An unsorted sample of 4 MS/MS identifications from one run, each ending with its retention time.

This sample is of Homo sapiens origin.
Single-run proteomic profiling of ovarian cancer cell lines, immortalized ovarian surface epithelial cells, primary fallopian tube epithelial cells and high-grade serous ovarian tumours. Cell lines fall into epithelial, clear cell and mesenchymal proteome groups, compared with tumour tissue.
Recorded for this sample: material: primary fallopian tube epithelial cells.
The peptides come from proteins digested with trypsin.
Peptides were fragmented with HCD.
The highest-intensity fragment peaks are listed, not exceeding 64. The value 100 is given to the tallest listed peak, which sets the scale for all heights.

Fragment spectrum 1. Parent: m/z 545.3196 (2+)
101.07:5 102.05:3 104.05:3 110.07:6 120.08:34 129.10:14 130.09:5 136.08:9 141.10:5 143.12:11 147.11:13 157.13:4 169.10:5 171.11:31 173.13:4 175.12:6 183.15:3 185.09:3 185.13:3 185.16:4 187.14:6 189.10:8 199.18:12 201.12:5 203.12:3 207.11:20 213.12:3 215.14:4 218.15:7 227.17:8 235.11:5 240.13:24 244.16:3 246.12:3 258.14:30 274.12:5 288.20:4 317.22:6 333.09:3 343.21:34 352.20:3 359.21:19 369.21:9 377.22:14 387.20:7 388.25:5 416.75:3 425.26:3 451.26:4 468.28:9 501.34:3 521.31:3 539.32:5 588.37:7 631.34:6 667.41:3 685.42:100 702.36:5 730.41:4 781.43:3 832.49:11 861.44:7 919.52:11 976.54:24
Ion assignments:
* 685.42 = y(7)
* 120.08 = imm F
* 343.21 = y(7)(2+)
* 171.11 = b(2)
* 258.14 = b(3)
* 240.13 = b(3)-18
* 976.54 = y(10)
* 207.11 = SF-28 internal
* 129.10 = y(1)-18
* 147.11 = y(1)
* 919.52 = y(9)
* 832.49 = y(8)
* 143.12 = a(2)
* 369.21 = PSLA internal
* 468.28 = PSLAV internal
* 218.15 = y(2)
* 588.37 = y(6)
* 387.20 = b(4)-18
* 317.22 = y(3)
* 201.12 = y(2)-17
* 130.09 = y(1)-17
* 539.32 = PSLAVA internal
* 388.25 = y(4)
* 235.11 = SF internal
* 157.13 = LA-28 internal
* 451.26 = y(9)-18(2+)
* 416.75 = y(8)(2+)
* 667.41 = y(7)-18
* 185.13 = LA internal
* 185.09 = PS internal
* 501.34 = y(5)
Peptide call: LGSFPSLAVAK
Chance of being right: 0.99
tR = 190.2 min

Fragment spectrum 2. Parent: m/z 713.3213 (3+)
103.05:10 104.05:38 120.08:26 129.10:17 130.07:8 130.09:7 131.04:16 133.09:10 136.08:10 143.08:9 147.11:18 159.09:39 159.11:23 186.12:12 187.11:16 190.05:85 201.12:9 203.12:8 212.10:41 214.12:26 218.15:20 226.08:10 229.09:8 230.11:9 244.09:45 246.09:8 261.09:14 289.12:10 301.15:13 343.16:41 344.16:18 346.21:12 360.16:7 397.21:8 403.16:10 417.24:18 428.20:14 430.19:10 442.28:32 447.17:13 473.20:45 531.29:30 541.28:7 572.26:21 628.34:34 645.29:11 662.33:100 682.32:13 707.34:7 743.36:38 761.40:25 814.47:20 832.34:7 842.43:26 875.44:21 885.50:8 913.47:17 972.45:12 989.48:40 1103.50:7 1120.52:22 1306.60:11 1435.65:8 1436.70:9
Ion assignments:
* 662.33 = y(6)
* 473.20 = b(4)
* 244.09 = NE internal
* 212.10 = b(2)-18
* 343.16 = VNE internal
* 989.48 = y(9)
* 159.09 = imm W
* 104.05 = imm M
* 531.29 = y(5)
* 214.12 = VN internal
* 761.40 = y(7)
* 1120.52 = y(10)
* 875.44 = y(8)
* 218.15 = y(2)
* 147.11 = y(1)
* 344.16 = b(3)
* 417.24 = y(4)
* 129.10 = y(1)-18
* 131.04 = b(1)
* 261.09 = ME internal
* 447.17 = MEW internal
* 186.12 = VN-28 internal
* 346.21 = y(3)
* 972.45 = y(9)-17
* 1306.60 = y(11)
* 645.29 = y(11)-17(2+)
* 226.08 = NE-18 internal
* 103.05 = a(1)
* 230.11 = b(2)
* 201.12 = y(2)-17
* 246.09 = MN internal
* 229.09 = NN internal
* 1103.50 = y(10)-17
* 832.34 = b(7)
* 130.09 = y(1)-17
Peptide call: (+43.01)-SVNEVMEWMNNVMNAQAK
Chance of being right: 0.99
tR = 255.4 min

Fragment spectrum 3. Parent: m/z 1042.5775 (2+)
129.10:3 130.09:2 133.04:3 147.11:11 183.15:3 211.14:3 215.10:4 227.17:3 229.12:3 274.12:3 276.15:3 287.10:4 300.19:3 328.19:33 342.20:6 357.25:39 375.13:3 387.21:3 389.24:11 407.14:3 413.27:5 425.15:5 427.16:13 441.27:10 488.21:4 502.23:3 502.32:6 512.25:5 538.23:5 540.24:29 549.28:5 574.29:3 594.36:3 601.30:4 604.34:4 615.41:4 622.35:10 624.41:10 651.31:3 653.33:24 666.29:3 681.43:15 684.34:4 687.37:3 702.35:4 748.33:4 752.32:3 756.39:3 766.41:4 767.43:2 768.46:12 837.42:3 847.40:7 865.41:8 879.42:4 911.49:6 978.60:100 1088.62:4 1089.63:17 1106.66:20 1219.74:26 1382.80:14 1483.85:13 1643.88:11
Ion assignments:
* 978.60 = y(10)
* 357.25 = y(3)
* 328.19 = b(3)
* 1219.74 = y(12)
* 1106.66 = y(11)
* 1089.63 = y(11)-17
* 681.43 = y(7)
* 1382.80 = y(13)
* 1483.85 = y(14)
* 768.46 = y(8)
* 1643.88 = y(15)
* 147.11 = y(1)
* 624.41 = y(6)
* 441.27 = b(4)
* 865.41 = b(7)
* 847.40 = b(7)-18
* 342.20 = DLL internal
* 425.15 = C(+57.02)TY internal
* 538.23 = LC(+57.02)TY internal
* 413.27 = a(4)
* 702.35 = b(6)
* 601.30 = b(5)
* 215.10 = b(2)
* 684.34 = b(6)-18
* 387.21 = LLC(+57.02) internal
* 274.12 = LC(+57.02) internal
* 211.14 = PL internal
* 407.14 = C(+57.02)TY-18 internal
* 227.17 = LL internal
* 183.15 = PL-28 internal
* 300.19 = a(3)
* 129.10 = y(1)-18
* 502.23 = DLLC(+57.02) internal
* 229.12 = DL internal
* 133.04 = imm C(cam)
* 837.42 = a(7)
* 130.09 = y(1)-17
Peptide call: VDLLC(+57.02)TYLQPLSGPGLPIK
Chance of being right: 0.99
tR = 248.4 min

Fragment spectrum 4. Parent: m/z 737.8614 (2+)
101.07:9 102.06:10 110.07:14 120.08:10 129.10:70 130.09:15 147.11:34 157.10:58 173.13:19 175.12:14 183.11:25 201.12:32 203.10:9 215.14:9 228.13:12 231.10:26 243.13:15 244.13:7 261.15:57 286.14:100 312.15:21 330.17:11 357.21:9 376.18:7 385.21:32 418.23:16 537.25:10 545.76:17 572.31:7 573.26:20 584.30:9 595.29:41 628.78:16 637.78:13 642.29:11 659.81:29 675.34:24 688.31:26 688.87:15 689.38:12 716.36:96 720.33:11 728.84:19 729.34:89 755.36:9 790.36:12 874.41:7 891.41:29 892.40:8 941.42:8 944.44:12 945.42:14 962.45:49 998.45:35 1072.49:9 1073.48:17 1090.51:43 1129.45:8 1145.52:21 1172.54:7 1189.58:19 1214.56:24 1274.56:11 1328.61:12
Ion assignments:
* 286.14 = b(2)
* 729.34 = prec-17(2+)
* 129.10 = a(1)
* 157.10 = b(1)
* 261.15 = y(2)
* 962.45 = y(8)
* 1090.51 = y(9)
* 595.29 = y(10)(2+)
* 147.11 = y(1)
* 385.21 = b(3)
* 659.81 = y(11)(2+)
* 891.41 = y(7)
* 1214.56 = b(10)
* 675.34 = y(5)
* 1189.58 = y(10)
* 545.76 = y(9)(2+)
* 1073.48 = y(9)-17
* 130.09 = y(1)-17
* 945.42 = y(8)-17
* 790.36 = y(6)
* 944.44 = y(8)-18
* 228.13 = VQ internal
* 1328.61 = b(11)
* 102.06 = imm E
* 537.25 = y(9)-17(2+)
* 357.21 = a(3)
* 101.07 = imm Q
* 584.30 = b(5)
* 1172.54 = y(10)-17
* 244.13 = y(2)-17
Peptide call: (+43.01)-LEVQATDREENK
Chance of being right: 0.99
tR = 91.8 min